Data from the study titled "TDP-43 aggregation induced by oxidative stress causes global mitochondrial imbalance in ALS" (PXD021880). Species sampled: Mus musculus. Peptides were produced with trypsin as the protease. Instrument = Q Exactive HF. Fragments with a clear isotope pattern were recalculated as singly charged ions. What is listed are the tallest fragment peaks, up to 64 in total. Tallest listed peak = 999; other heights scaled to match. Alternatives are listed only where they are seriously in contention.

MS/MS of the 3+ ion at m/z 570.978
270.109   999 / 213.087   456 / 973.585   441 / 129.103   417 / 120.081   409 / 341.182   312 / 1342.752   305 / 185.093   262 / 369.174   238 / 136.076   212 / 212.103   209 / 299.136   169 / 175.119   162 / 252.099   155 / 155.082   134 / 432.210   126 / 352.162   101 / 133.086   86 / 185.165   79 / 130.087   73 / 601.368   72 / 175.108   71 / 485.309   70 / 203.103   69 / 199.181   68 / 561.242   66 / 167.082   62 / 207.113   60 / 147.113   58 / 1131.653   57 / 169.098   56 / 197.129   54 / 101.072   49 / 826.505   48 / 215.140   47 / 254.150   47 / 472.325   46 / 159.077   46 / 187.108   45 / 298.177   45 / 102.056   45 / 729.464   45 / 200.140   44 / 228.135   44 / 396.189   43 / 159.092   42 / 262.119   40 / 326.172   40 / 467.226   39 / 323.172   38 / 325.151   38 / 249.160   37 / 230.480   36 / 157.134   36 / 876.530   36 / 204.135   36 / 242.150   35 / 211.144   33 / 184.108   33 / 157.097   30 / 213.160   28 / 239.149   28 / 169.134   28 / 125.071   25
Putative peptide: DPGVPNSAPFKEALLR
ID confidence: confident, 99%
Modified residues: none
Explained intensity: 72%
Bond coverage: 10 of 15
Protein match: Guanine nucleotide-binding protein-like 3 (Gnl3, Q8CI11)
Position in protein: 47-62
Neutral mass: 1709.912 Da
Order not shown by the fragments: D1-P2, P5-N6, S7-A8, A13-L15
Marked peaks:
102.056 imm E
120.081 imm F
129.103 int(GV-28)
155.082 int(PG)
157.097 int(GV)
159.077 int(SA)
169.098 int(AP)
169.134 int(VP-28)
175.119 y1
184.108 int(PN-28)
185.093 a2
197.129 int(VP)
212.103 int(PN)
213.087 b2
252.099 b3-18
254.150 int(PGV)
270.109 b3
299.136 int(PNS)
341.182 a4
369.174 b4
467.226 int(PNSAP)
472.325 y4
601.368 y5
729.464 y6
876.530 y7
973.585 y8
1131.653 y10
1342.752 y12